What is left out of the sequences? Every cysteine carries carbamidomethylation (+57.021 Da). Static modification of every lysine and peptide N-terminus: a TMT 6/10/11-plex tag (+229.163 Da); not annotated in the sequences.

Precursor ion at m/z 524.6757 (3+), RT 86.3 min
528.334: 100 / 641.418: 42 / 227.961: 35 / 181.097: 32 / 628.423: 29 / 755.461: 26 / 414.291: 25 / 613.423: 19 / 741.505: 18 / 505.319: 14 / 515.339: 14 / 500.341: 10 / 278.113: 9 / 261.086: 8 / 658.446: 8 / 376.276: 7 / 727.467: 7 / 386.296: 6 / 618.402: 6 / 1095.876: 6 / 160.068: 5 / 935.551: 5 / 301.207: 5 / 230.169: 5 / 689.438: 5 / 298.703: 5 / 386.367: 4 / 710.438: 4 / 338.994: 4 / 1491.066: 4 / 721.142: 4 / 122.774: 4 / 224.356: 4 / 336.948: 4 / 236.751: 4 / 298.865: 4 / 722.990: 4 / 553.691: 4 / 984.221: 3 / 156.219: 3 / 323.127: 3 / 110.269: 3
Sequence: TALLLAAAIEK (confidence 0.98)
Modifications: only the fixed ones
Elemental formula: C67[13C]8H132N14[15N]2O19
Precursor error: -0.7 ppm
Intensity explained: 19%
Precursor neutral mass: 1571.005 Da
Annotated peaks:
- 230.17: tag ion
- 376.28: y1
- 505.32: y2
- 515.34: b3
- 618.40: y3
- 628.42: b4
- 689.44: y4
- 741.51: b5

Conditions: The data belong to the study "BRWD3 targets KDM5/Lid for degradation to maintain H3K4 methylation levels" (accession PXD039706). Sampled organism(s): Drosophila melanogaster. Conditions of this sample: material: embryos; time: 18-24 h after egg laying; extract: anti-HA immunoprecipitation; mixed conditions: BRWD3-HA IP and Oregon-R control IP, 3 replicates each. Digestion: trypsin. These are HCD spectra acquired on Orbitrap Fusion.